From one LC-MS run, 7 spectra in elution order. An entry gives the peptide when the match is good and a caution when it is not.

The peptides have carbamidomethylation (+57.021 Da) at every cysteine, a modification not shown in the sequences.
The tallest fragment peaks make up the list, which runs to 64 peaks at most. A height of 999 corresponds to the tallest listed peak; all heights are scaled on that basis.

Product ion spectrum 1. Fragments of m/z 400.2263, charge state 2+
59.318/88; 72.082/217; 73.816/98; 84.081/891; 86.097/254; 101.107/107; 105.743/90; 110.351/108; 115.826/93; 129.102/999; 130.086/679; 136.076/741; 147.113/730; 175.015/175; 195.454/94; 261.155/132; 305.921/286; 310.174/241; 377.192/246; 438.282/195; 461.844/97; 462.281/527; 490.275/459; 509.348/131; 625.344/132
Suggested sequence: none found

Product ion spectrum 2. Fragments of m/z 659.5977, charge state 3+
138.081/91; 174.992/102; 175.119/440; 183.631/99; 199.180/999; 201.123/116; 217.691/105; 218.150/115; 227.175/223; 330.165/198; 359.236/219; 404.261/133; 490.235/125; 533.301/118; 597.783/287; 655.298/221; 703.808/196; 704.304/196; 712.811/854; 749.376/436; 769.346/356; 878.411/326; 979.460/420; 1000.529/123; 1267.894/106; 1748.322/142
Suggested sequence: no reliable match

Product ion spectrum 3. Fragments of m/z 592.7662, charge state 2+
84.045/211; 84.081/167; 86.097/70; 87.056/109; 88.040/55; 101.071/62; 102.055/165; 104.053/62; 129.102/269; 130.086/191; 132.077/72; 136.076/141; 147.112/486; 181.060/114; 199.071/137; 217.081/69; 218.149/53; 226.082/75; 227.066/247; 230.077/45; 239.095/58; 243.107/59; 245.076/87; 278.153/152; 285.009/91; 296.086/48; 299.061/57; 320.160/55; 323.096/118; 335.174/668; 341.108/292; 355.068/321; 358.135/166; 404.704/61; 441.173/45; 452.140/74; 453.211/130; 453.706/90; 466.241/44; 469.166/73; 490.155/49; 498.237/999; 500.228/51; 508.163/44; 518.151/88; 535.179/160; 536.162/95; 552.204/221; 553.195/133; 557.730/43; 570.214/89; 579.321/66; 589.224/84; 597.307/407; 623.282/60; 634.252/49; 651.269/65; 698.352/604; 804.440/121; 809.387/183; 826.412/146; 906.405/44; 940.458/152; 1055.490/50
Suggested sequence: EDNQTVYGMK [0.90]
Precursor mass error: -0.1 ppm; Cleavages seen: 9 of 9
Peak labels: 498.237 is y4; 335.174 is y3; 698.352 is y6; 147.112 is y1; 597.307 is y5; 341.108 is b3-H2O; 129.102 is y1-H2O; 227.066 is b2-H2O; 84.045 is immonium E-H2O; 130.086 is y1-NH3; 809.387 is y7-NH3; 84.081 is immonium K-NH3; 358.135 is internal DNQ; 102.055 is a1; 278.153 is y2; 940.458 is y8; 826.412 is y7; 136.076 is immonium Y; 87.056 is immonium N; 570.214 is b5-H2O; 245.076 is b2; 469.166 is b4-H2O; 217.081 is a2; 101.071 is immonium Q; 104.053 is immonium M; 404.704 is y7-H2O^2; 243.107 is internal NQ; 88.040 is immonium D; 320.160 is internal VYG; 1055.490 is y9; 230.077 is internal DN

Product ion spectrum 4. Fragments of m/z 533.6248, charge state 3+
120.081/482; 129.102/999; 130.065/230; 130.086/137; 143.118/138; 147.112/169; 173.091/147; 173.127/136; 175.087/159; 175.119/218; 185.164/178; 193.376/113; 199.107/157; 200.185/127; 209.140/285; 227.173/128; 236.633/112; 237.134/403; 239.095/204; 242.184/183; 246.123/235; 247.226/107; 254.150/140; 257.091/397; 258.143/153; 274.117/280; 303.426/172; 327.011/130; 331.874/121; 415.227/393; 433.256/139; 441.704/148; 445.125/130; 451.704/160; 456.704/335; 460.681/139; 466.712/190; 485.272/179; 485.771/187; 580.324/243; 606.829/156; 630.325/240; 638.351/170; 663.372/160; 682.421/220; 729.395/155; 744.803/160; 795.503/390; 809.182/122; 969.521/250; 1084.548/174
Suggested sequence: none found

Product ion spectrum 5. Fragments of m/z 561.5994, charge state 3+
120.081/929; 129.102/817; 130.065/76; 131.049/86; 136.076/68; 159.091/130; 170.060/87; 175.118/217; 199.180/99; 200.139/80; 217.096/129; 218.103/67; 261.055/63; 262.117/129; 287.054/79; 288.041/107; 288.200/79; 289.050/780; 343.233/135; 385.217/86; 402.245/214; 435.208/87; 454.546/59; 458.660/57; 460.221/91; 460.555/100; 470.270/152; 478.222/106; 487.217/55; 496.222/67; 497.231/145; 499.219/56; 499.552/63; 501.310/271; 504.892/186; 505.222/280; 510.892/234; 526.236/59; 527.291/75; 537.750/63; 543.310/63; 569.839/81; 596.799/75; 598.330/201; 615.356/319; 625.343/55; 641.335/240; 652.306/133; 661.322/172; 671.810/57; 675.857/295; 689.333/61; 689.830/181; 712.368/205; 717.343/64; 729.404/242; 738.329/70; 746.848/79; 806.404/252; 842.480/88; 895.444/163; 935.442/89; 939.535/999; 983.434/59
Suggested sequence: no peptide assigned

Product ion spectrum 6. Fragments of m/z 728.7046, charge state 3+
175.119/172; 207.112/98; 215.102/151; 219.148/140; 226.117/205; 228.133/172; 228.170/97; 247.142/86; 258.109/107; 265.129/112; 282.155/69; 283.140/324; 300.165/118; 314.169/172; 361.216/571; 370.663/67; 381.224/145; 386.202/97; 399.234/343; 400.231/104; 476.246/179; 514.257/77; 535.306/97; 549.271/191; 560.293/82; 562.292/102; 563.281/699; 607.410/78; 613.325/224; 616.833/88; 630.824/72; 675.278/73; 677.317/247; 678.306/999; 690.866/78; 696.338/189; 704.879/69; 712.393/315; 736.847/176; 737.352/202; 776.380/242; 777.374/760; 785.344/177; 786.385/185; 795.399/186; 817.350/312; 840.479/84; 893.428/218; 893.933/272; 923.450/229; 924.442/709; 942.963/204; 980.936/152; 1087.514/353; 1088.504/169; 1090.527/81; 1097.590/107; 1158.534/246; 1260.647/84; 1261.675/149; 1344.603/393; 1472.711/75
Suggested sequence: no reliable match
Seems to contain ions of: GNKVDVVKGEAYFVDSNSVR/3 at m/z 728.37, with 175.119 is y1; 300.165 is b3; 361.216 is y3; 399.234 is b4; 562.292 is y5; 677.317 is y6; 1097.590 is b11

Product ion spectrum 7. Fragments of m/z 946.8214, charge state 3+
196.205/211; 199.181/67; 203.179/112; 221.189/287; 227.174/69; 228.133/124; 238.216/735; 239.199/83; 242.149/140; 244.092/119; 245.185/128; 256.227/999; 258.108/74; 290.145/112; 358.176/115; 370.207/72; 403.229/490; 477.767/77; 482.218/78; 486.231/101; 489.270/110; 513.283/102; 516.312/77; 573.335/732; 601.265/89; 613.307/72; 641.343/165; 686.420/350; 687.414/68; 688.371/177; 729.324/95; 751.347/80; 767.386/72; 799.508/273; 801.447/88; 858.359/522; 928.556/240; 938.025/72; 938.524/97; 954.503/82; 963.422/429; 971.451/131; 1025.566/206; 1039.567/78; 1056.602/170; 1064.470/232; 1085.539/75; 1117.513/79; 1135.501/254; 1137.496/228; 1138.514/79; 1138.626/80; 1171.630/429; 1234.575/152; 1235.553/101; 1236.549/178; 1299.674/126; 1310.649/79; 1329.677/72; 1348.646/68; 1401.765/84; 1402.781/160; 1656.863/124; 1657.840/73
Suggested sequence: no confident match

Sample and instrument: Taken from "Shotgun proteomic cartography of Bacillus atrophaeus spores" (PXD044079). The specimen is from Bacillus atrophaeus ATCC 9372. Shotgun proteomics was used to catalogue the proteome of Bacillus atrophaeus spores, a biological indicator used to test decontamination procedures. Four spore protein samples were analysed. Recorded for this sample: strain: ATCC 9372; material: spores; extract: SDS-PAGE single band, trypsin digest. Cleaved with trypsin. MS used: Q Exactive HF.